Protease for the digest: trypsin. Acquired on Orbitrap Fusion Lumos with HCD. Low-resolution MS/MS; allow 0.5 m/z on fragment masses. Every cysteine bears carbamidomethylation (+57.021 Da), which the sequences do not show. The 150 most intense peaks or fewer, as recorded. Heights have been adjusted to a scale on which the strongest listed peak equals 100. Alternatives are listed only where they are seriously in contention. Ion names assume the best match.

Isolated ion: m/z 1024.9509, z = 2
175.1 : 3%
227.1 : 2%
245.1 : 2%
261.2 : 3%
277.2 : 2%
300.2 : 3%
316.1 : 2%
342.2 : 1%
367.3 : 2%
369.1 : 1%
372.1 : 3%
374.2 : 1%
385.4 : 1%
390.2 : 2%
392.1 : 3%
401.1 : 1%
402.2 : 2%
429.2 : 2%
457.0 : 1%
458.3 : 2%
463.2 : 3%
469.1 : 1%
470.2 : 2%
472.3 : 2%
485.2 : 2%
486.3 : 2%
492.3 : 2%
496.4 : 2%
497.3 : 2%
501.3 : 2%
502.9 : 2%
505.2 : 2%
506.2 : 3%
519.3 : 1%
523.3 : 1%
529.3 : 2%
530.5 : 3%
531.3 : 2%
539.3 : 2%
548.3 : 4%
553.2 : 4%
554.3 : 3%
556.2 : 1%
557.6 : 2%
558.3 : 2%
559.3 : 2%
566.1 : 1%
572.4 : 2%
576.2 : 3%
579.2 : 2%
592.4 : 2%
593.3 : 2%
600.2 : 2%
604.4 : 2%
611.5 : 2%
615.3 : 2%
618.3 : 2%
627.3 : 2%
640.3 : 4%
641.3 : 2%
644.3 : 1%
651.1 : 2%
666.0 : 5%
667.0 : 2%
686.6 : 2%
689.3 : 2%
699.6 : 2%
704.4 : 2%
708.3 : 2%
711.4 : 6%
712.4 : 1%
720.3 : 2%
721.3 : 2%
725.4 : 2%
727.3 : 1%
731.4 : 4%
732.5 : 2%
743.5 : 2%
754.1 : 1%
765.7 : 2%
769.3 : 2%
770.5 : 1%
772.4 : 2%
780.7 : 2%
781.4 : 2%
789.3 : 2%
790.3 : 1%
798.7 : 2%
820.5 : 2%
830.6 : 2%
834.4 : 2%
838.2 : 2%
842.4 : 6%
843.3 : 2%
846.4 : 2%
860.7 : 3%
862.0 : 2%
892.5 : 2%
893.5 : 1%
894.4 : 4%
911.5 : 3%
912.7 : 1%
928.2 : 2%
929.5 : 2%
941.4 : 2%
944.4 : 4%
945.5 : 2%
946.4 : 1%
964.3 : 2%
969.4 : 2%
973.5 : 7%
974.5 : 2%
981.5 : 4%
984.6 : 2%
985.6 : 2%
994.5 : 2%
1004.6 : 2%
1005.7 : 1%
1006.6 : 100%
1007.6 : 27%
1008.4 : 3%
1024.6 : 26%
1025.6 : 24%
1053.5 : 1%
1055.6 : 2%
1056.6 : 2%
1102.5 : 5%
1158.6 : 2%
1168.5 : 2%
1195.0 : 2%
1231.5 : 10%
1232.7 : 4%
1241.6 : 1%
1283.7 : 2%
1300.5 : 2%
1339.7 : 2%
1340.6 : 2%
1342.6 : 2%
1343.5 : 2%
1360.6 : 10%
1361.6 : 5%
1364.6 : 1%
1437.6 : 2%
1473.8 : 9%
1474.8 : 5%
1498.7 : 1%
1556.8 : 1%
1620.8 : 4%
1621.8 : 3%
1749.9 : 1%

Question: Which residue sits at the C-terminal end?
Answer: R = arginine.

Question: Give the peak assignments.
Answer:
  175.1 y1
  245.1 y2-NH3
  300.2 b3
  429.2 b4
  496.4 y4
  548.3 a5
  553.2 y5
  558.3 b5-H2O
  576.2 b5
  640.3 y6
  641.3 y6 iso1
  711.4 y7
  712.4 y7 iso1
  842.4 y8
  843.3 y8 iso1
  973.5 y9
  974.5 y9 iso1
  1102.5 y10
  1231.5 y11
  1232.7 y11 iso1
  1342.6 y12-H2O
  1360.6 y12
  1361.6 y12 iso1
  1473.8 y13
  1474.8 y13 iso1
  1620.8 y14
  1621.8 y14 iso1

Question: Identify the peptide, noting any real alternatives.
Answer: IADEFLEEEMMASGSFSR
Confidence: very strong
Could also be: n/a

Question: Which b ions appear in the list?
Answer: b3, b4 and b5.